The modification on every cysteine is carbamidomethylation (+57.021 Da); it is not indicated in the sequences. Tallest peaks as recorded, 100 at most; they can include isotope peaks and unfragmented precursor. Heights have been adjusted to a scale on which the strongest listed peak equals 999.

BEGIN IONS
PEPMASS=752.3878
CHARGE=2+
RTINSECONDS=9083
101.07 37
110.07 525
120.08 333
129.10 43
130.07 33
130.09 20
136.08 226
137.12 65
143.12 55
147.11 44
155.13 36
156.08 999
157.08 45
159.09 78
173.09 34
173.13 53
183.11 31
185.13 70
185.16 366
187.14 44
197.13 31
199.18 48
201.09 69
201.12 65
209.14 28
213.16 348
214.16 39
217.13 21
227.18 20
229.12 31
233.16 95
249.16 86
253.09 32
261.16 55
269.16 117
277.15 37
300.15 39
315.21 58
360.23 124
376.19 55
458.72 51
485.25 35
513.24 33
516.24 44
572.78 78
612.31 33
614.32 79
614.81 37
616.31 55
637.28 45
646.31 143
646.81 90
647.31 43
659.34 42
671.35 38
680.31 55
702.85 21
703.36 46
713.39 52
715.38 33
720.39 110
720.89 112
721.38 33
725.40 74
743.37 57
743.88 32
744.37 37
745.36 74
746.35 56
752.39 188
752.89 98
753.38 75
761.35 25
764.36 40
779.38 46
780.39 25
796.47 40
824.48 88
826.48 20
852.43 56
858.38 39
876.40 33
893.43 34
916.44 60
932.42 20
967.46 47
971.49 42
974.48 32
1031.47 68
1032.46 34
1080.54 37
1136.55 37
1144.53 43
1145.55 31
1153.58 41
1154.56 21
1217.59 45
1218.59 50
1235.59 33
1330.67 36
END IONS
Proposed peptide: VLFLDHVM(+15.99)YTIH
Chance of being right: 0.99
Theoretical neutral mass: 1502.7592 Da
Precursor mass error: +1.2 ppm
Neutral mass: 1502.761 Da
Stretches of unproven order: M8-T10
Ion assignments: 110.07 immonium H | 120.08 immonium F | 136.08 immonium Y | 156.08 y1 | 157.08 y1 13C | 185.16 a2 | 201.12 LD-CO internal | 213.16 b2 | 214.16 b2 13C | 229.12 LD internal | 233.16 LF-CO internal | 253.09 DH internal | 261.16 LF internal | 269.16 y2 | 360.23 b3 | 376.19 FLD internal | 458.72 y7²⁺ | 513.24 FLDH internal | 516.24 y8²⁺ | 572.78 y9²⁺ | 614.32 y10-CH4SO²⁺ | 614.81 y10-CH4SO²⁺ 13C | 616.31 y5-CH4SO | 646.31 y10²⁺ | 646.81 y10²⁺ 13C | 647.31 y10²⁺ 13C2 | 680.31 y5 | 702.85 y11²⁺ | 715.38 y6-CH4SO | 720.39 precursor-CH4SO²⁺ | 720.89 precursor-CH4SO²⁺ 13C | 725.40 b6 | 743.88 precursor-NH3²⁺ | 752.39 precursor²⁺ | 752.89 precursor²⁺ 13C | 779.38 y6 | 916.44 y7 | 1031.47 y8

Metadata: This one is from Homo sapiens. Sample details: material: formalin-fixed paraffin-embedded tumor tissue; clinical group: diffuse large B-cell lymphoma; mixed: patient tumor and super-SILAC cell line standard; extract: tryptic peptides, strong anion exchange fractionation. The fragments were produced by HCD.